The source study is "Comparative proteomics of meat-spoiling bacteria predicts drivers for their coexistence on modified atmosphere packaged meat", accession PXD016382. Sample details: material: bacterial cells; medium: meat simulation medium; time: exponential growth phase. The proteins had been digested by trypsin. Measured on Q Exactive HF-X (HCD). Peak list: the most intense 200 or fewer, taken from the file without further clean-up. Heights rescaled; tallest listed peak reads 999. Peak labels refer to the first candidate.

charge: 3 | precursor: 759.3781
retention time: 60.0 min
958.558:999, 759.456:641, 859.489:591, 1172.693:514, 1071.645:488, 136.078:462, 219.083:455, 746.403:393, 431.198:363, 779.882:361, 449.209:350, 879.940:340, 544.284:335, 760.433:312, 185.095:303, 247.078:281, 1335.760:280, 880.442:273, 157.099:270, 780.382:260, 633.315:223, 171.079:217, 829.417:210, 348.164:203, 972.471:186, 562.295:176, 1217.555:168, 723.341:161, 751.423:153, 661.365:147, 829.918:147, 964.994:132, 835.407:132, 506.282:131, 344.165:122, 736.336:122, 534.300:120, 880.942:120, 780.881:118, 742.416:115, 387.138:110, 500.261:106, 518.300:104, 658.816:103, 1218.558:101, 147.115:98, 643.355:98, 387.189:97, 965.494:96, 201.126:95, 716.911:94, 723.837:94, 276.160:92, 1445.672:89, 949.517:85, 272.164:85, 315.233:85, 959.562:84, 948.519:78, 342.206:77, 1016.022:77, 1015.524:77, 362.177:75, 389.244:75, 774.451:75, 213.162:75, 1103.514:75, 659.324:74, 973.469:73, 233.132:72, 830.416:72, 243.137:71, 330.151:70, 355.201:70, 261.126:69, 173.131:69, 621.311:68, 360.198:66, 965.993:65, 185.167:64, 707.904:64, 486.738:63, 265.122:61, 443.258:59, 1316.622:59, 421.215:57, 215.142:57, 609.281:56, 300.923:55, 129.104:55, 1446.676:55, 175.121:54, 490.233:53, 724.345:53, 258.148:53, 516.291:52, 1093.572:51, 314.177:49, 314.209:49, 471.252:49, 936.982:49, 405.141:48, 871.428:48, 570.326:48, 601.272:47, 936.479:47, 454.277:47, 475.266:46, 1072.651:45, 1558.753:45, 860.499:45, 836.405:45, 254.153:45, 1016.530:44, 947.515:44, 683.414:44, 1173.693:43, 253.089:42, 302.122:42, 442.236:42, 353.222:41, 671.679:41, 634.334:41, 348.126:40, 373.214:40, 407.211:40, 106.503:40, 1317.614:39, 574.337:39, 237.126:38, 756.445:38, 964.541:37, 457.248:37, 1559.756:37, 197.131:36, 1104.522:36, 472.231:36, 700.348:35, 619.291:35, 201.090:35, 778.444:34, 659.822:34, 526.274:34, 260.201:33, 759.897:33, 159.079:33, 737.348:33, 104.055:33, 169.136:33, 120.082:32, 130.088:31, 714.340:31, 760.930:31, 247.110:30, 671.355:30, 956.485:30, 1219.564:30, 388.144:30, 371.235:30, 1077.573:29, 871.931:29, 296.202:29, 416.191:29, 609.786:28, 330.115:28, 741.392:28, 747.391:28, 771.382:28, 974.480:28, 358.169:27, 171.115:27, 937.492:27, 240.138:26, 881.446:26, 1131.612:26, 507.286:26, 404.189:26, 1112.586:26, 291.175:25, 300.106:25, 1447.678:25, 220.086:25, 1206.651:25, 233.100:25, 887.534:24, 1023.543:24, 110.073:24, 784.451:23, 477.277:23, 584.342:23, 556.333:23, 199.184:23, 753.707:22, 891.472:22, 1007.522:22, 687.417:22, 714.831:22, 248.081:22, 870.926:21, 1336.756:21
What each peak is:
ion	m/z
M immonium	104.055
H immonium	110.073
y1	175.121
a2	219.083
a2 iso1	220.086
b2	247.078
b2 iso1	248.081
internal TGL-H2O	254.153
internal TGL	272.164
internal LTV-H2O	296.202
internal LTV	314.209
b3-H2O	330.115
internal VIE	342.206
b3	348.126
internal GLTV	371.235
internal TGLT	373.214
b4-H2O	387.138
b4-H2O iso1	388.144
y3	407.211
internal TVIE	443.258
y8²⁺	486.738
y4	506.282
y4 iso1	507.286
b6-H2O	601.272
y10²⁺	609.281
y10²⁺ iso1	609.786
y5	621.311
y11²⁺	658.816
b7-H2O	700.348
y12-H2O²⁺	714.340
y12-NH3²⁺	714.831
y12²⁺	723.341
y12²⁺ iso1	723.837
y12²⁺ iso2	724.345
y6	736.336
y13²⁺	779.882
y13²⁺ iso1	780.382
y13²⁺ iso2	780.881
y14²⁺	829.417
y14²⁺ iso1	829.918
y14²⁺ iso2	830.416
y7	835.407
y7 iso1	836.405
y15-NH3²⁺	871.428
y15-NH3²⁺ iso1	871.931
y15²⁺	879.940
y15²⁺ iso1	880.442
y15²⁺ iso2	880.942
y15²⁺ iso3	881.446
y16²⁺	936.479
y16²⁺ iso1	936.982
y17-NH3²⁺	956.485
y17²⁺	964.994
y17²⁺ iso1	965.494
y17²⁺ iso2	965.993
y8	972.471
y8 iso1	973.469
y8 iso2	974.480
y18²⁺	1015.524
y18²⁺ iso1	1016.022
y18²⁺ iso2	1016.530
y9	1103.514
y9 iso1	1104.522
y10	1217.555
y10 iso1	1218.558
y10 iso2	1219.564
y11	1316.622
y11 iso1	1317.614
y12	1445.672
y12 iso1	1446.676
y12 iso2	1447.678
y13	1558.753
y13 iso1	1559.756
Suggested sequence: DMTGLTVIEVNMHVDDVMTR - 90%
Molecular formula: C94H158N26O33S3
Bond coverage: 17 of 19
Measured neutral mass: 2275.112 Da